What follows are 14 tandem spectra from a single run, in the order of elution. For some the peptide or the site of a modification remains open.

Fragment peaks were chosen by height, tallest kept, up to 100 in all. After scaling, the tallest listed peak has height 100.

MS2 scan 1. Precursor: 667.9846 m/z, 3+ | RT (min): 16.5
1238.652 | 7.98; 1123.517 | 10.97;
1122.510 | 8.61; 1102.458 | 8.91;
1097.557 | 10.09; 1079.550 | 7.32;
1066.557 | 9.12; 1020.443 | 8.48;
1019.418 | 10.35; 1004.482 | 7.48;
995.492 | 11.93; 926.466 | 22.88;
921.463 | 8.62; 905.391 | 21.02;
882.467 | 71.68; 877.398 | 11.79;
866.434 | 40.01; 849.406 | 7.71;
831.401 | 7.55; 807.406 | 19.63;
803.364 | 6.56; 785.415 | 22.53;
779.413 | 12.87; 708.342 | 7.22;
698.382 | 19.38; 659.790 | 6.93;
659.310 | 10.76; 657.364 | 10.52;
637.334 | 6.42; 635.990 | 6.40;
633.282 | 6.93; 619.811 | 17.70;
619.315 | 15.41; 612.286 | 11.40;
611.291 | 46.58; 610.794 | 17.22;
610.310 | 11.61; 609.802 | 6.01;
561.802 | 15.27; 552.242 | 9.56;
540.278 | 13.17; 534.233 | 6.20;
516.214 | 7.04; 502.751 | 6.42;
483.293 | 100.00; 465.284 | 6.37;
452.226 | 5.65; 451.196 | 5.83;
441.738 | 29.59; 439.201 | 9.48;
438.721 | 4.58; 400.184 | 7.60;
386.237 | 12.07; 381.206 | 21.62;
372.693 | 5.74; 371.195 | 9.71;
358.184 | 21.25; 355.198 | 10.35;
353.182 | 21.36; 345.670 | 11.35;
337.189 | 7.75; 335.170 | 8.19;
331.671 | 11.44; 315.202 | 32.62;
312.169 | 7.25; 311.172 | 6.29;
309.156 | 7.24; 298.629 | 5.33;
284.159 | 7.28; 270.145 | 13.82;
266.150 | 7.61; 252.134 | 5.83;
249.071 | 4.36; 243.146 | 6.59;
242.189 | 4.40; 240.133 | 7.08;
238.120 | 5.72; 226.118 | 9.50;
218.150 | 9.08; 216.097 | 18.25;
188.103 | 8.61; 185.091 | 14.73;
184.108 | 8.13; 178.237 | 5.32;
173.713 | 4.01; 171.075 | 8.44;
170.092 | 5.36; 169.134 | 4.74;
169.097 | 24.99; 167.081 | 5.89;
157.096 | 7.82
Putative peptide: NSRPSS[Phospho]PVNTPSSQPPAAK, probability 75% / NSRPS[Phospho]SPVNTPSSQPPAAK, probability 25%
Peak assignments (best match):
218.150 → y(2)
240.133 → internal PAA
266.150 → internal PPA
311.172 → internal PVN
337.189 → internal PPAA
358.184 → b(3)
386.237 → y(4)
400.184 → internal NTPS
441.738 → y(9)(2+)
483.293 → y(5)
540.278 → y(11)-H2O(2+)
611.291 → b(6)-H3PO4
698.382 → y(7)
708.342 → b(7)-H3PO4
785.415 → y(8)
807.406 → b(8)-H3PO4
877.398 → a(8)
882.467 → y(9)
905.391 → b(8)
1079.550 → y(11)-H2O
1097.557 → y(11)
1102.458 → b(10)-H2O

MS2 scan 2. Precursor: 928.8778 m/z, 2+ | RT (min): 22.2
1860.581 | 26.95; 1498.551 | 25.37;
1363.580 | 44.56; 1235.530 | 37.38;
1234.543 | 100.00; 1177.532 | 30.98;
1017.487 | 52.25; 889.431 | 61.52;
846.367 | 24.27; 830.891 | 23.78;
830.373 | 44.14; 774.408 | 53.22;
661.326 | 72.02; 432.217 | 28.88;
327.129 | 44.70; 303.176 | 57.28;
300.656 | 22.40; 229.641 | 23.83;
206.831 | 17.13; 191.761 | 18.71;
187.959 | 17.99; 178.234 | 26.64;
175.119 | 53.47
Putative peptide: T[Phospho]PSQEGC[Carbamidomethyl]QDLTQEQR, probability 80% / TPS[Phospho]QEGC[Carbamidomethyl]QDLTQEQR, probability 20%
Peak assignments (best match):
175.119 → y(1)
303.176 → y(2)
432.217 → y(3)
661.326 → y(5)
774.408 → y(6)
889.431 → y(7)
1017.487 → y(8)
1177.532 → y(9)
1234.543 → y(10)
1363.580 → y(11)

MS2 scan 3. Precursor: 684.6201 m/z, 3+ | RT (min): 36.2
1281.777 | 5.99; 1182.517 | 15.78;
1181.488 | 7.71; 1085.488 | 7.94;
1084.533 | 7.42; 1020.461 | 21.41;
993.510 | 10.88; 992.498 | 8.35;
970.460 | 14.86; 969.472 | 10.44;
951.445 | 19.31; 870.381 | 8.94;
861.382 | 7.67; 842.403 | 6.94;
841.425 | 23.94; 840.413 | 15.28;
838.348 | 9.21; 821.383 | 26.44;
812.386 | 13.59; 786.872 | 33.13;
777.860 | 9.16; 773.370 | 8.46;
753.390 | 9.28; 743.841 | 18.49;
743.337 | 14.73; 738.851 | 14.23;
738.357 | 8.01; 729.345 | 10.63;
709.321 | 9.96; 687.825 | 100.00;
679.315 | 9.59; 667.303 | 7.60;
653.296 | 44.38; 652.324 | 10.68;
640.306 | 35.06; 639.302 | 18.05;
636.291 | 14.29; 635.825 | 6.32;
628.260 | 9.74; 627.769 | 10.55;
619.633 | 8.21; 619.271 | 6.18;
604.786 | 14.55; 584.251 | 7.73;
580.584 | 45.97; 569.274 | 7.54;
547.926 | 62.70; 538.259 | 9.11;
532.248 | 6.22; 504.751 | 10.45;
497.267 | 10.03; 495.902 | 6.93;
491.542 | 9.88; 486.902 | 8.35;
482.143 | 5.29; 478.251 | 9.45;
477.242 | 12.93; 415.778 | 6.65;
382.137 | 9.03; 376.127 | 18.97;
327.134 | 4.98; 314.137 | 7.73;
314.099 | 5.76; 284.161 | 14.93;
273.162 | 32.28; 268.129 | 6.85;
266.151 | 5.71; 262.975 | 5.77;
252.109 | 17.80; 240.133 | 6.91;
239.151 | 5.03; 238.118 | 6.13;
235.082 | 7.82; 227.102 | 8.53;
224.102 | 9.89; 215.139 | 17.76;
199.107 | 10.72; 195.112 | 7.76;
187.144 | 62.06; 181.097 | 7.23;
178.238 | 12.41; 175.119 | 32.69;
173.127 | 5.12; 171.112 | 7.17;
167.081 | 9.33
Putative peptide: TLS[Phospho]PTPS[Phospho]AEGYQDVRDR, probability 98%
Cleavages seen: 7 of 16
Peak assignments:
175.119 → y(1)
187.144 → a(2)
215.139 → b(2)
273.162 → y(4)(2+)
284.161 → b(3)-H3PO4
382.137 → b(3)
504.751 → y(8)(2+)
569.274 → y(9)(2+)
604.786 → y(10)(2+)
639.302 → y(11)-H3PO4(2+)
687.825 → y(12)-H3PO4(2+)
738.357 → y(13)-H3PO4(2+)
786.872 → y(14)-H3PO4(2+)
870.381 → y(15)-H3PO4(2+)

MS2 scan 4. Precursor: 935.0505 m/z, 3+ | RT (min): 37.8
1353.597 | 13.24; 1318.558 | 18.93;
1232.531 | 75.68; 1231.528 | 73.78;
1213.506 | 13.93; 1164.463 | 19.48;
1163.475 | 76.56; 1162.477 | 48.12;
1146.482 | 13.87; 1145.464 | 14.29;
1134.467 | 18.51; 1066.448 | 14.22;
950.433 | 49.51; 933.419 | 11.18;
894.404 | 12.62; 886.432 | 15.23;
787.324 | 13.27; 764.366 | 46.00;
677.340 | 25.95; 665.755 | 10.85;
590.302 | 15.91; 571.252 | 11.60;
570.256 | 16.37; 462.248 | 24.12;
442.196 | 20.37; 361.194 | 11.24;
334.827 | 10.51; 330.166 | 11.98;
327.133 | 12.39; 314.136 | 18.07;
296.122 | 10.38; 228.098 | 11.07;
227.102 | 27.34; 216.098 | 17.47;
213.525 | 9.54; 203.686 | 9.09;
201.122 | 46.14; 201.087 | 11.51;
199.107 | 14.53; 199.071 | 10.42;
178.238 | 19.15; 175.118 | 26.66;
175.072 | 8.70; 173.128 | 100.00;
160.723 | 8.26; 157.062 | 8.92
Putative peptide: SLEPESQQSSAENSPS[Phospho]DGESSQTWR, probability 98%
Cleavages seen: 9 of 24
Peak assignments:
157.062 → internal SS-H2O
173.128 → a(2)
175.072 → internal SS
175.118 → y(1)
199.107 → internal EP-CO
201.087 → internal AE
201.122 → b(2)
216.098 → internal SQ
227.102 → internal EP
296.122 → internal PES-H2O
314.136 → internal PES
330.166 → b(3)
361.194 → y(2)
462.248 → y(3)
590.302 → y(4)
677.340 → y(5)
764.366 → y(6)
933.419 → y(8)-NH3
950.433 → y(8)
1134.467 → y(10)-H3PO4
1231.528 → y(11)-H3PO4
1232.531 → y(11)-H3PO4 M+1
1318.558 → y(12)-H3PO4

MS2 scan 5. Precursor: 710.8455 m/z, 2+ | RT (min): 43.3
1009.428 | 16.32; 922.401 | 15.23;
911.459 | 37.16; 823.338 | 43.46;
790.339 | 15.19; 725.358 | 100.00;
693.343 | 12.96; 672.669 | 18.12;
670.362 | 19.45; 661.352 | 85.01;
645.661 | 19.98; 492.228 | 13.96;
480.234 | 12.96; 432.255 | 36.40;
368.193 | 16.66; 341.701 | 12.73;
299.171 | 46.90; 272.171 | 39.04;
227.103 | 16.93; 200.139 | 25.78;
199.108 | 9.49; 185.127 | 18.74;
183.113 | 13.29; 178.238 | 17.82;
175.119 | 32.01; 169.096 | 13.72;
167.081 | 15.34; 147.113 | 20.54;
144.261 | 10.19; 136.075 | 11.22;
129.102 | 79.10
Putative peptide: LANISVPASES[Phospho]PR, probability 90% / LANISVPAS[Phospho]ESPR, probability 10%
Cleavages seen: 7 of 12
Peak assignments (best match):
169.096 → internal PA
175.119 → y(1)
185.127 → b(2)
272.171 → y(2)
299.171 → b(3)
725.358 → y(7)-H3PO4
823.338 → y(7)
911.459 → y(9)-H3PO4
922.401 → y(8)
1009.428 → y(9)

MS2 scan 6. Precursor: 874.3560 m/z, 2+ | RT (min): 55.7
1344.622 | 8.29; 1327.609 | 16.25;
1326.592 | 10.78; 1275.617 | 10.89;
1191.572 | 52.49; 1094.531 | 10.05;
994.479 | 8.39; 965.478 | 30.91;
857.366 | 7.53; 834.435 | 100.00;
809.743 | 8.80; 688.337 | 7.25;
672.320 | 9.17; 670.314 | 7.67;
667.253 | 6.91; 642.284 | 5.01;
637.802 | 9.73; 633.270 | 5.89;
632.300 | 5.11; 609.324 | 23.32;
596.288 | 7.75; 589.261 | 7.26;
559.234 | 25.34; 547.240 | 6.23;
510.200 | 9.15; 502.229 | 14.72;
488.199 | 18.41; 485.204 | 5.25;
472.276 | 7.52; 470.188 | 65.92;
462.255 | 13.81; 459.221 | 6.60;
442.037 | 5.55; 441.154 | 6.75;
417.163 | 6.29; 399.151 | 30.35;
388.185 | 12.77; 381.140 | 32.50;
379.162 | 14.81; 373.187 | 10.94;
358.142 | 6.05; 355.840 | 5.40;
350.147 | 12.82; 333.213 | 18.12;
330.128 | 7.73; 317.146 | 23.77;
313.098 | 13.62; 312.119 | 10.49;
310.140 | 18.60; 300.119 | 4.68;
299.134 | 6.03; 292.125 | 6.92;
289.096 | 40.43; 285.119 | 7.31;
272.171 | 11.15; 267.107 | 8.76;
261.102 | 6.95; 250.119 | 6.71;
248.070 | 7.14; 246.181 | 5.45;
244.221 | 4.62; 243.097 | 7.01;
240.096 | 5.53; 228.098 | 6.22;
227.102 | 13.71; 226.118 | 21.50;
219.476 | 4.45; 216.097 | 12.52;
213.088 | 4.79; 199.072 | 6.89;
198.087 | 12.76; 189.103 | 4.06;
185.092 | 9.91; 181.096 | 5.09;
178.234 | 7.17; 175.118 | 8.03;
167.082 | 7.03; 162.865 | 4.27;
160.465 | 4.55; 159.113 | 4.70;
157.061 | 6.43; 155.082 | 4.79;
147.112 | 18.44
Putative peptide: GAC[Carbamidomethyl]ST[Phospho]PEMPQFESVK, probability 85% / GAC[Carbamidomethyl]S[Phospho]TPEMPQFESVK, probability 10%
Cleavages seen: 9 of 14
Peak assignments (best match):
147.112 → y(1)
246.181 → y(2)
261.102 → a(3)
289.096 → b(3)
333.213 → y(3)
358.142 → internal PEM
373.187 → internal PQF
462.255 → y(4)
502.229 → internal PQFE
589.261 → internal PQFES
596.288 → y(10)(2+)
609.324 → y(5)
637.802 → y(11)-H3PO4(2+)
834.435 → y(7)
965.478 → y(8)
1191.572 → y(10)

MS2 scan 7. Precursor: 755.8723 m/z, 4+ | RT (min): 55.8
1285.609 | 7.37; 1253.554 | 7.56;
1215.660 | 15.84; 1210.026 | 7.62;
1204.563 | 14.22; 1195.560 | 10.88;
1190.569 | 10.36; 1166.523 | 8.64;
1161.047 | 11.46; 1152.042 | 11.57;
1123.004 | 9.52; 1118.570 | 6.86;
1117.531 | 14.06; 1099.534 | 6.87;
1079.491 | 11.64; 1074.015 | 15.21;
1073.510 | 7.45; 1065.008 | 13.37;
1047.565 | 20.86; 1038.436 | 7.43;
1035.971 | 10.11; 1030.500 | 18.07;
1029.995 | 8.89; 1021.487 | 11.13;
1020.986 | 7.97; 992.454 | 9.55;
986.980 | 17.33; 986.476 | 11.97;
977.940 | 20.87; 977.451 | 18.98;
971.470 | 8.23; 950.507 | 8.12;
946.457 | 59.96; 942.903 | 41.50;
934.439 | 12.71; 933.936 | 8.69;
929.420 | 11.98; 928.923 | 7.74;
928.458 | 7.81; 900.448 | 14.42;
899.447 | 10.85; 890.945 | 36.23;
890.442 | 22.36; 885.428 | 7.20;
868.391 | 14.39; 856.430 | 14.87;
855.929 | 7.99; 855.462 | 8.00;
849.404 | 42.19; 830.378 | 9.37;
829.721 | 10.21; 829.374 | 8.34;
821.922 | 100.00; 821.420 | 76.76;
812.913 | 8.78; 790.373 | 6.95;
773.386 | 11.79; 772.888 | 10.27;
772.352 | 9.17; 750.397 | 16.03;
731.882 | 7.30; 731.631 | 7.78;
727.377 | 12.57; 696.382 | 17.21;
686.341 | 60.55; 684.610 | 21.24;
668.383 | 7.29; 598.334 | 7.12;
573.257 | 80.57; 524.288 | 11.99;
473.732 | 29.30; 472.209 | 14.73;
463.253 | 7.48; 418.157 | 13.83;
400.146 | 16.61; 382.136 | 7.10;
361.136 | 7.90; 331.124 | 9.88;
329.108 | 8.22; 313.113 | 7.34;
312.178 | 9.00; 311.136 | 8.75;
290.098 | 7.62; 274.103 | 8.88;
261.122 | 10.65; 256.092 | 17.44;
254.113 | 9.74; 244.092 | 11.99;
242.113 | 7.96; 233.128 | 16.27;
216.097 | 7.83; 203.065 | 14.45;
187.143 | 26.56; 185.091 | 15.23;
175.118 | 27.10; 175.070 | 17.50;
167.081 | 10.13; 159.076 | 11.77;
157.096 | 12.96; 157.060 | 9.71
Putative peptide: KS[Phospho]QESLTEHPSEMLKPAPSISSISQTK, probability 40% / KSQES[Phospho]LTEHPSEMLKPAPSISSISQTK, probability 35% / KSQESLT[Phospho]EHPSEMLKPAPSISSISQTK, probability 10%
Peak assignments (best match):
463.253 → y(4)
524.288 → y(10)(2+)
750.397 → y(7)
790.373 → b(14)-H3PO4(2+)
885.428 → b(8)-H3PO4
950.507 → y(9)
986.980 → b(18)-H3PO4(2+)
1030.500 → b(19)-H3PO4(2+)
1035.971 → b(18)(2+)
1047.565 → y(10)
1079.491 → b(19)(2+)
1215.660 → y(12)

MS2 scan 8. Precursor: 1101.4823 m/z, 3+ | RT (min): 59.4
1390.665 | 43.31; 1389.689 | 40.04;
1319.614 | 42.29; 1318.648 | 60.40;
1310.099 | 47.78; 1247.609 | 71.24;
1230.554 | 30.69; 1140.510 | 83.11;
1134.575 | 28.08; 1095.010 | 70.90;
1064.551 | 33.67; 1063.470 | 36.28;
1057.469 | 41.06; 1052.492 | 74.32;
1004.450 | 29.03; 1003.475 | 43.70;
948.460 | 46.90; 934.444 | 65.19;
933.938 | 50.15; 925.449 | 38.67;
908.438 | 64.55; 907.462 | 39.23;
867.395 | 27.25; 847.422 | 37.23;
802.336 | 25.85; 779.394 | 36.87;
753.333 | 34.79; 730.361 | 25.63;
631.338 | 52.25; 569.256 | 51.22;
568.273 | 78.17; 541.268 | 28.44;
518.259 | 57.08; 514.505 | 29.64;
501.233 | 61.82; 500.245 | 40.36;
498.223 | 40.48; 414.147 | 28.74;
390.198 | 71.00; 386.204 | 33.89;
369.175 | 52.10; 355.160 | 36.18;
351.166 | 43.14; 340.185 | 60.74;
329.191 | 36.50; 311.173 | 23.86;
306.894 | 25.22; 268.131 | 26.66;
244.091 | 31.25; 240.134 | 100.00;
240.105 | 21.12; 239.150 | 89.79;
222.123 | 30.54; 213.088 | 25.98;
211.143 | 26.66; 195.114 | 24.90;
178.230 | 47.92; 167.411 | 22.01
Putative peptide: QKEEAPLEPSC[Carbamidomethyl]S[Phospho]PGADHAAGEITSEIQNEK, probability 60% / QKEEAPLEPS[Phospho]C[Carbamidomethyl]SPGADHAAGEITSEIQNEK, probability 25%
Peak assignments (best match):
211.143 → internal PL
239.150 → b(2)-H2O
240.134 → b(2)-NH3
244.091 → internal NE
340.185 → internal PLE
369.175 → b(3)-NH3
386.204 → b(3)
390.198 → y(3)
498.223 → b(4)-NH3
500.245 → y(4)-H2O
501.233 → y(4)-NH3
518.259 → y(4)
568.273 → b(5)-H2O
569.256 → b(5)-NH3
631.338 → y(5)
779.394 → b(7)-NH3
847.422 → y(7)
907.462 → b(8)-H2O
908.438 → b(8)-NH3
925.449 → b(8)
933.938 → y(18)(2+)
934.444 → y(18)(2+) M+1
948.460 → y(8)
1140.510 → y(22)-H3PO4(2+)
1247.609 → y(11)
1310.099 → y(25)-H3PO4(2+)
1318.648 → y(12)
1389.689 → y(13)

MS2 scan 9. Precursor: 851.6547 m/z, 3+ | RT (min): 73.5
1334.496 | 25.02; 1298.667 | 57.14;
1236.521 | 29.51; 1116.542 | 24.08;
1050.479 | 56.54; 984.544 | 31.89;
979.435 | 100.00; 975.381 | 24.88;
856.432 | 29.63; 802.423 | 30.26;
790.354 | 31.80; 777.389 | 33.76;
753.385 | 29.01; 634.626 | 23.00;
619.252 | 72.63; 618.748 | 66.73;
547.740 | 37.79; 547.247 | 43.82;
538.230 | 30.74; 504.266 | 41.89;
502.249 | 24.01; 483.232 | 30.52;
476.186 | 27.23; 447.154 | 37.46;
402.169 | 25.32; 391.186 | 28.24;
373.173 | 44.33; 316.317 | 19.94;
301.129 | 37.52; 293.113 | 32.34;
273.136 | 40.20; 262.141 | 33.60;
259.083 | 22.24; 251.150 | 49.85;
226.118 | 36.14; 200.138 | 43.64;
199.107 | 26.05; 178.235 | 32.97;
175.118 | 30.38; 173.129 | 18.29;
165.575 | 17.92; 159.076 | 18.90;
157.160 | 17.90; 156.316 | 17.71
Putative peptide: HYTVGS[Phospho]YDS[Phospho]FDAASDC[Carbamidomethyl]IIEDK, probability 75% / HYT[Phospho]VGSYDS[Phospho]FDAASDC[Carbamidomethyl]IIEDK, probability 15% / HYTVGS[Phospho]Y[Phospho]DSFDAASDC[Carbamidomethyl]IIEDK, probability 5%
Peak assignments (best match):
262.141 → y(2)
273.136 → a(2)
301.129 → b(2)
373.173 → y(3)-H2O
391.186 → y(3)
402.169 → b(3)
483.232 → b(4)-H2O
504.266 → y(4)
777.389 → y(6)
790.354 → b(7)-H3PO4
979.435 → y(8)
1050.479 → y(9)
1236.521 → y(11)
1334.496 → b(11)-H3PO4

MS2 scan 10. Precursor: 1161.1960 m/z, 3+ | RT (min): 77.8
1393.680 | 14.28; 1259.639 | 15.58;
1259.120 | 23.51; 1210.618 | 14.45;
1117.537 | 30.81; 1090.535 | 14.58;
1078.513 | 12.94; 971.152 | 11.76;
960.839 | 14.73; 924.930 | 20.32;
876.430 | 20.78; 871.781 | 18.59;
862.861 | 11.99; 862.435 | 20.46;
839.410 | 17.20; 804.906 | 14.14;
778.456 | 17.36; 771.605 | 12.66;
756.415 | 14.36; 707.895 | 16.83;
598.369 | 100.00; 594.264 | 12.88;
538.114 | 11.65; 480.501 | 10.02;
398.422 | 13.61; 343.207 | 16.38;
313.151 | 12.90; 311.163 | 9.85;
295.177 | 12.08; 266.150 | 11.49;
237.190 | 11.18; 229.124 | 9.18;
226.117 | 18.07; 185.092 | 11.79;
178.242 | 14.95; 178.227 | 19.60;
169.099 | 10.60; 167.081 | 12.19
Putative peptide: SPGAFDMSGVGGSLAESVGS[Phospho]PPPAATPTPT[Phospho]PPTRK, probability 30% / SPGAFDMS[Phospho]GVGGSLAESVGSPPPAATPTPT[Phospho]PPTRK, probability 10% / SPGAFDMSGVGGSLAES[Phospho]VGSPPPAATPTPT[Phospho]PPTRK, probability 5% / SPGAFDMSGVGGS[Phospho]LAESVGSPPPAATPTPT[Phospho]PPTRK, probability 5%
Peak assignments (best match):
167.081 → b(2)-H2O
185.092 → b(2)
226.117 → internal PGA
266.150 → internal PPA
313.151 → b(4)
598.369 → y(5)
778.456 → y(7)-H3PO4
804.906 → y(15)(2+)
839.410 → y(16)-H3PO4(2+)
876.430 → y(7)

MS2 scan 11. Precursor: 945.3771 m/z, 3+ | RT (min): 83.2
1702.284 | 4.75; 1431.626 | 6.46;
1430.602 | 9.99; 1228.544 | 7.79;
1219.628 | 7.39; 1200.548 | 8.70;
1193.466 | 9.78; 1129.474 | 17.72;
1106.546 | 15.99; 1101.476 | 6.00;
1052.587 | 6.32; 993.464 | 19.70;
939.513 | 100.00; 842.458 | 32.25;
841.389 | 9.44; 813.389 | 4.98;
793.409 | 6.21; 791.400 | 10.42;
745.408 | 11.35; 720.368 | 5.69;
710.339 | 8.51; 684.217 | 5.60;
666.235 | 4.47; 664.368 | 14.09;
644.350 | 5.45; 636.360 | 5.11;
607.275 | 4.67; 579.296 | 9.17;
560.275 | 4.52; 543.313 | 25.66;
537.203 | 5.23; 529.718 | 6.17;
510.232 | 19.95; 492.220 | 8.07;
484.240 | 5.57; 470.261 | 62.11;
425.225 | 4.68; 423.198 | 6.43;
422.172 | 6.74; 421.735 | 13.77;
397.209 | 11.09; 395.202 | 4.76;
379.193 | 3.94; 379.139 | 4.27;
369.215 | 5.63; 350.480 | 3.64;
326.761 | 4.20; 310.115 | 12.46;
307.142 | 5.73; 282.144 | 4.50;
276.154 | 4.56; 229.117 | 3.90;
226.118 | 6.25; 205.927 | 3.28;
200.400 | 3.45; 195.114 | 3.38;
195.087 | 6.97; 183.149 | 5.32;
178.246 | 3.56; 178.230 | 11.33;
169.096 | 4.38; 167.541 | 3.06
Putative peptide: RGGPGPGMMC[Carbamidomethyl]GAVSDLLS[Phospho]DTEEDDKC[Carbamidomethyl], probability 75% / RGGPGPGMMC[Carbamidomethyl]GAVSDLLSDT[Phospho]EEDDKC[Carbamidomethyl], probability 25%
Peak assignments (best match):
307.142 → y(2)
422.172 → y(3)
425.225 → b(5)
529.718 → b(11)(2+)
537.203 → y(4)
579.296 → b(7)
666.235 → y(5)
710.339 → b(8)
813.389 → a(9)
841.389 → b(9)
1101.476 → a(12)
1129.474 → b(12)
1193.466 → y(10)-H3PO4
1200.548 → a(13)
1228.544 → b(13)
1430.602 → b(15)

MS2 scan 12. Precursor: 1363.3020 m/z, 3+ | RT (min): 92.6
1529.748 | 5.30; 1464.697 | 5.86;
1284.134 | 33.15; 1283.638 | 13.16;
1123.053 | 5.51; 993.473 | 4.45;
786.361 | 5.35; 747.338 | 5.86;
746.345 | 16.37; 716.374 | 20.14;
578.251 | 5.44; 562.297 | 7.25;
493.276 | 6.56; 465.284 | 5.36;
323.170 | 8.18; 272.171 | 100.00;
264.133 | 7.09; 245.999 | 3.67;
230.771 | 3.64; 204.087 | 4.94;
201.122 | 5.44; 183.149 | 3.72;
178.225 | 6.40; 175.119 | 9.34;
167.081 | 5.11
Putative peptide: DLYDAMPGS[Phospho]PPQGLPPQPYPIATHGGSIQYIPFDDPR, probability 55%
Peak assignments:
175.119 → y(1)
201.122 → a(2)
272.171 → y(2)
323.170 → internal PPQ
493.276 → internal PPQGL
746.345 → y(6)
1283.638 → y(23)(2+)
1284.134 → y(23)(2+) M+1
1464.697 → y(13)

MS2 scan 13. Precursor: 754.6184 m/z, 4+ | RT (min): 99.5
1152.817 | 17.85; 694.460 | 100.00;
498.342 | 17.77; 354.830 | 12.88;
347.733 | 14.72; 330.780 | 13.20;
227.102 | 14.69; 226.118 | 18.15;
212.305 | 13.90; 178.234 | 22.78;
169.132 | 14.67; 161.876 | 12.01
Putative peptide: S[Phospho]DSRSES[Phospho]PEPGYVVTSSGLLLPVLLPR, probability 10% / SDSRS[Phospho]ES[Phospho]PEPGYVVTSSGLLLPVLLPR, probability 5% / SDS[Phospho]RSES[Phospho]PEPGYVVTSSGLLLPVLLPR, probability 5% / SDSRSES[Phospho]PEPGYVVTSS[Phospho]GLLLPVLLPR, probability 5%
Peak assignments (best match):
227.102 → internal PE
347.733 → y(6)(2+)
498.342 → y(4)
694.460 → y(6)

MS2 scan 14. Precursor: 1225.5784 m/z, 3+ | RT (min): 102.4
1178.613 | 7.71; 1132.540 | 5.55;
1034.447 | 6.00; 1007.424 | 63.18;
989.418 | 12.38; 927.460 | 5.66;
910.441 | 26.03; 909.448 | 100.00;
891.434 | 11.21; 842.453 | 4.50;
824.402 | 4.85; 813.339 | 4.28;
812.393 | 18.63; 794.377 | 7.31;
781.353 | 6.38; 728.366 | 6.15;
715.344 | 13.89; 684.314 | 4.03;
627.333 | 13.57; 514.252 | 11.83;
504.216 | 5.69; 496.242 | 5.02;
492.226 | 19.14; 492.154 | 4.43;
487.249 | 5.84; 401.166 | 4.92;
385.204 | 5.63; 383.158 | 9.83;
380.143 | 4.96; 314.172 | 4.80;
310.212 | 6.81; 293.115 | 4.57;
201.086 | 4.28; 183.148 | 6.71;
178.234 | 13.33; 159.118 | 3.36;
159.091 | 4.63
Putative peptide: EAEALLQSMGLTTDSPIVFSEYWVPPPMS[Phospho]PSSK, probability 60% / EAEALLQSMGLTTDSPIVFSEYWVPPPMSPS[Phospho]SK, probability 15% / EAEALLQSMGLTTDSPIVFSEYWVPPPMSPSS[Phospho]K, probability 15%
Peak assignments (best match):
159.091 → imm W
201.086 → b(2)
293.115 → y(5)(2+)
310.212 → internal PIV
314.172 → internal EAL
380.143 → internal SEY
383.158 → b(4)-H2O
401.166 → b(4)
487.249 → y(5)-H3PO4
496.242 → b(5)-H2O
504.216 → y(9)(2+)
514.252 → b(5)
627.333 → b(6)
715.344 → y(7)-H3PO4
812.393 → y(8)-H3PO4
909.448 → y(9)-H3PO4
910.441 → y(16)-H3PO4(2+)
989.418 → y(9)-H2O
1007.424 → y(9)

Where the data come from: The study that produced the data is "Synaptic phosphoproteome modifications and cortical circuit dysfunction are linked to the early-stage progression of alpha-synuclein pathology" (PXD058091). In terms of species, the sample is from Mus musculus. Sample details: strain: C57; material: sensorimotor cortex homogenate; treatment: alpha-synuclein preformed fibrils; time: 3 months post-injection; extract: phosphopeptide enrichment (PolyMAC). Protein digestion was performed with trypsin. MS2 spectra: HCD, acquired on Orbitrap Fusion Lumos.